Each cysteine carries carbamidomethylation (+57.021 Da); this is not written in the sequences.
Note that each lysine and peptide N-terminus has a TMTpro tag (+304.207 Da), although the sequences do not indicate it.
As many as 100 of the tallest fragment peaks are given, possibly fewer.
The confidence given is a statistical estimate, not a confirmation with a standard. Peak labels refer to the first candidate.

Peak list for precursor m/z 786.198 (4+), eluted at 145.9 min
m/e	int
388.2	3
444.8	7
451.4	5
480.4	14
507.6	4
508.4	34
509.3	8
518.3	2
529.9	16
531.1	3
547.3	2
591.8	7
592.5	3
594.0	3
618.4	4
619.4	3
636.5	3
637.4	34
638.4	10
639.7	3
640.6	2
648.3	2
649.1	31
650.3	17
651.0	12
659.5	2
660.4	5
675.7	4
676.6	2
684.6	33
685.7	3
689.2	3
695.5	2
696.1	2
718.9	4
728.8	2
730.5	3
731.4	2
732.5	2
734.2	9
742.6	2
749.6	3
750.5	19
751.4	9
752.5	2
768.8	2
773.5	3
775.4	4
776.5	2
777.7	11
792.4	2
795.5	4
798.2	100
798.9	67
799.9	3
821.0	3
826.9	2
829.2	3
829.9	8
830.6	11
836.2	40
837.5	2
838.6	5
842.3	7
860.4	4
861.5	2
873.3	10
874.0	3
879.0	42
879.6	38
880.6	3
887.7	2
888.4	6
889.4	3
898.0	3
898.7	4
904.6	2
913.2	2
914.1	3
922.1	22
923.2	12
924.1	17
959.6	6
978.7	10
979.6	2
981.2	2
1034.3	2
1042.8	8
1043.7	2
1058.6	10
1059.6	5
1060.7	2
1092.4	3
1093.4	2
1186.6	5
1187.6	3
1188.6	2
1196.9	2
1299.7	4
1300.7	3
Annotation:
* 451.4 = y1 +K
* 508.4 = y2 +G
* 637.4 = y3 +E
* 750.5 = y4 +L
* 649.1 = y6^2+ +NK
* 684.6 = y7^2+ +A
* 734.2 = y8^2+ +V
* 777.7 = y9^2+ +S
* 922.1 = y11^2+ +CE
* 978.7 = y12^2+ +L
* 660.4 = b4
* 775.4 = b5 +D
* 888.4 = b6 +I
* 959.6 = b7 +A
* 480.4 = b7^2+
* 1058.6 = b8 +V
* 529.9 = b8^2+
* 1186.6 = b9 +Q
* 1299.7 = b10 +L
* 732.5 = y4-H2O
* 879.0 = b14-H2O^2+
* 509.3 = y2 iso1
* 638.4 = y3 iso1
* 751.4 = y4 iso1
* 776.5 = b5 iso1
* 889.4 = b6 iso1
* 1059.6 = b8 iso1
* 1187.6 = b9 iso1
* 1300.7 = b10 iso1
Top hit: NVAADIAVQLCESVANKLEGK
Estimated confidence: 0.99
Molecular formula: C118[13C]21H236N30[15N]6O42S
From protein: Signal recognition particle receptor subunit alpha (SRPRA, P08240)
Taxon: Homo sapiens
Measured neutral mass: 3140.763 Da
Residues the ladder does not order: N1-A4, C11-E12, N16-K17

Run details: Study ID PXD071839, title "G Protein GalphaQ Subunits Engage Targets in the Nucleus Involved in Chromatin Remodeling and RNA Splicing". Sample species: Homo sapiens. The digestion used trypsin. Peptides were fragmented with CID and the spectra were recorded on Orbitrap Fusion. MS2 resolution: low (0.5 m/z tolerance).